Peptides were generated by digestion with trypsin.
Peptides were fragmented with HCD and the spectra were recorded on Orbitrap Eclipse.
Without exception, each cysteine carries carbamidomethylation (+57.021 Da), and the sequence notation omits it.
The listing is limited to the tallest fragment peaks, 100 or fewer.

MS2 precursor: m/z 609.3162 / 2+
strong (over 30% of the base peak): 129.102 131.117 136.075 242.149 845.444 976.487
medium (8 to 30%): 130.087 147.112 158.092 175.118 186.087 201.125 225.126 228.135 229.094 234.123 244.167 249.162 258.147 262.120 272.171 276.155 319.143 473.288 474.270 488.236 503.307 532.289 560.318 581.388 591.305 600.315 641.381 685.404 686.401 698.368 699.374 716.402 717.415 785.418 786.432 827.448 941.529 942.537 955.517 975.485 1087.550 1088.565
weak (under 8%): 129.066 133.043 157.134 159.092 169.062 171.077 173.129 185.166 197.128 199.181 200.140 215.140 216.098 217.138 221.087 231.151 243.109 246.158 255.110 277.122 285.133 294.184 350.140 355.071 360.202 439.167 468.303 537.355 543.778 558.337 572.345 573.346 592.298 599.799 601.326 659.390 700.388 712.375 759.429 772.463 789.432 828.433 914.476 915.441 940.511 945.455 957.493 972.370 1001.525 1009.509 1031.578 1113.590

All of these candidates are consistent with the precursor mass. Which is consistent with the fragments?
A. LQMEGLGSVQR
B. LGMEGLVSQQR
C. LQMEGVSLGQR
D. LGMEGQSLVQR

C

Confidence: 0.99
Marked peaks:
  158.092 y(1)-NH3
  175.118 y(1)
  225.126 b(2)-NH3
  242.149 b(2)
  258.147 internal-SLG
  360.202 y(3)
  473.288 y(4)
  543.778 y(10)-H2O²⁺
  560.318 y(5)
  600.315 precursor-H2O²⁺
  641.381 y(6)-H2O
  659.390 y(6)
  699.374 y(7)-NH3
  716.402 y(7)
  827.448 y(8)-H2O
  828.433 y(8)-NH3
  845.444 y(8)
  976.487 y(9)